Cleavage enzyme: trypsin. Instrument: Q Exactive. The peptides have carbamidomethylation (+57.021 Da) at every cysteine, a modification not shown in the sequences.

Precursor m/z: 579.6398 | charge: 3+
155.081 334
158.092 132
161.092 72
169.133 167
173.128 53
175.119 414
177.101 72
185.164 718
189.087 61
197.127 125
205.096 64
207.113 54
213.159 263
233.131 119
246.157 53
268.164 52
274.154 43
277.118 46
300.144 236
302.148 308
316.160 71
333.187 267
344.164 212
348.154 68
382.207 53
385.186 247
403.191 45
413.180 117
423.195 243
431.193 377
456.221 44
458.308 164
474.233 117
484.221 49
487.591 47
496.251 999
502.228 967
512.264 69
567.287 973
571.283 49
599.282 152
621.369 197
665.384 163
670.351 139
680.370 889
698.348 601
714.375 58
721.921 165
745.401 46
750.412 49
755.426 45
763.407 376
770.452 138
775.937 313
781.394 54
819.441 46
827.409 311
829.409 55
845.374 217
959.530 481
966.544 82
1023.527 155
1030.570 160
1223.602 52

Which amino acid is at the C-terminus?
Arginine [R].

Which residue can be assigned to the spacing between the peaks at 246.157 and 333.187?
Gap: 87.030 | Match: serine (S) | Residue mass: 87.032

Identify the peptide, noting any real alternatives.
LVPGFEAPVM(ox)LAYSAR [high]

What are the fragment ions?
496.25 y4
567.29 y5
502.23 PGFEA internal
680.37 y6
185.16 a2
959.53 y9-CH4SO
175.12 y1
431.19 PGFE internal
763.41 y7-CH4SO
155.08 PG internal
827.41 y7
302.15 PGF internal
333.19 y3
213.16 b2
344.16 PVM(ox) internal
169.13 VP-CO internal
1030.57 y10-CH4SO
1023.53 y9
599.28 PGFEAP internal
158.09 y1-NH3
197.13 VP internal
177.10 GF-CO internal
316.16 y3-NH3
512.26 y9^2+
348.15 FEA internal
205.10 GF internal
714.38 b7
246.16 y2
268.16 APV internal
1223.60 y11
277.12 FE internal